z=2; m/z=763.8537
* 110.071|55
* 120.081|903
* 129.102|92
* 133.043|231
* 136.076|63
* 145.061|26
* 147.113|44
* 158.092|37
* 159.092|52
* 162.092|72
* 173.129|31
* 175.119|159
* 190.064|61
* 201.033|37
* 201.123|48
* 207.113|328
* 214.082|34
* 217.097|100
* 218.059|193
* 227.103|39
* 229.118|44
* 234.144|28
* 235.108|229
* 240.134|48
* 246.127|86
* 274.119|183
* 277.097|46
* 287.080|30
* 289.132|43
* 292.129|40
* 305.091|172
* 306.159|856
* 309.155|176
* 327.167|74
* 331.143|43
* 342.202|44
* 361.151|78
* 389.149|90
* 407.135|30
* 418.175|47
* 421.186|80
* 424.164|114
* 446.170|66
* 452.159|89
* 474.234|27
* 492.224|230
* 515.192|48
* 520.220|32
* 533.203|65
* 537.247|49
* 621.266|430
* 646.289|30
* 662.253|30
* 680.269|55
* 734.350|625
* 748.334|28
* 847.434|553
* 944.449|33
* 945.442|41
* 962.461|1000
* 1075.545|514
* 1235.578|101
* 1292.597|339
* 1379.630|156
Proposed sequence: FSGC[Carbamidomethyl]LDLLEADMR (confidence 99%)
Theoretical neutral mass: 1525.6905 Da; Explained intensity: 86%; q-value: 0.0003; Protein match: Regulator of G-protein signaling 9-binding protein (RGS9BP, Q8MJG0); Residues: 82-94; Measured neutral mass: 1525.693 Da; Termini: one end was not made by the enzyme; Order taken from the database: none
Interpreted peaks: y1 175.12, y2 306.16, y3 421.19, y4 492.22, y5 621.27, y6 734.35, y7 847.43, y8 962.46, y9 1075.55, y10 1235.58, y11 1292.60, y12 1379.63, b2 235.11, b3 292.13, b4 452.16, b6 680.27, y1-NH3 158.09, y2-NH3 289.13, y8-H2O 944.45, y8-NH3 945.44, b2-H2O 217.10, b3-H2O 274.12, b6-H2O 662.25, a2 207.11, a4 424.16, int SG 145.06, int GC[Carbamidomethyl]-CO 190.06, int LD-CO 201.12, int GC[Carbamidomethyl] 218.06, int LD 229.12, int SGC[Carbamidomethyl]-H2O 287.08, int SGC[Carbamidomethyl] 305.09, int GC[Carbamidomethyl]L 331.14, int LDL 342.20, int C[Carbamidomethyl]LD 389.15, int SGC[Carbamidomethyl]L 418.18, int GC[Carbamidomethyl]LD 446.17, imm. F 120.08, imm. C(cam) 133.04

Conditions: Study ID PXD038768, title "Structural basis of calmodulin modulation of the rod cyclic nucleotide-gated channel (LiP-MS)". Sample from Bos taurus. Experimental condition: material: rod outer segment membranes. Peptides were produced with trypsin as the protease. How were the spectra acquired? On Orbitrap Exploris 480, using HCD.